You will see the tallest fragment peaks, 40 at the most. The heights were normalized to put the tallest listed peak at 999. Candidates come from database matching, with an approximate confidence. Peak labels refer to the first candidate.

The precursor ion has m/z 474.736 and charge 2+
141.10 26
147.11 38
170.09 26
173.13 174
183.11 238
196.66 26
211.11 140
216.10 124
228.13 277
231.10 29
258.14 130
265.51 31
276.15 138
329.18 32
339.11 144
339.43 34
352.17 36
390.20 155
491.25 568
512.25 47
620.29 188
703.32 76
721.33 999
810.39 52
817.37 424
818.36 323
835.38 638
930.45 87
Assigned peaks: y1 at 147.11, b2-17 at 211.11, internal NT at 216.10, b2 at 228.13, internal TE at 231.10, y2-18 at 258.14, y2 at 276.15, b3 at 329.18, y6-18(2+) at 352.17, y3 at 390.20, y4 at 491.25, y5 at 620.29, y6-18 at 703.32, y6 at 721.33, y7-18 at 817.37, y7-17 at 818.36, y7 at 835.38
Candidates: {"LNTETNEK": 0.99}
Modifications: none
Molecular formula: C38H65N11O17
Calculated monoisotopic mass: 947.4560 Da
Backbone bonds with an ion: 7 of 7
Neutral mass: 947.457 Da

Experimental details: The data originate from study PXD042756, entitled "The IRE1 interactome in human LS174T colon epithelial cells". The material is from Homo sapiens. Affinity purification mass spectrometry in LS174T colon epithelial cells compared interaction partners of FLAG-tagged IRE1beta and IRE1alpha against empty-vector control cells. Transgene expression was induced with doxycycline, with three pulldown repeats per condition. Recorded for this sample: strain: LS174T; material: colon epithelial cell line. Peptides were generated by digestion with trypsin. Source instrument: Q Exactive. Fragments with a clear isotope pattern were recalculated as singly charged ions.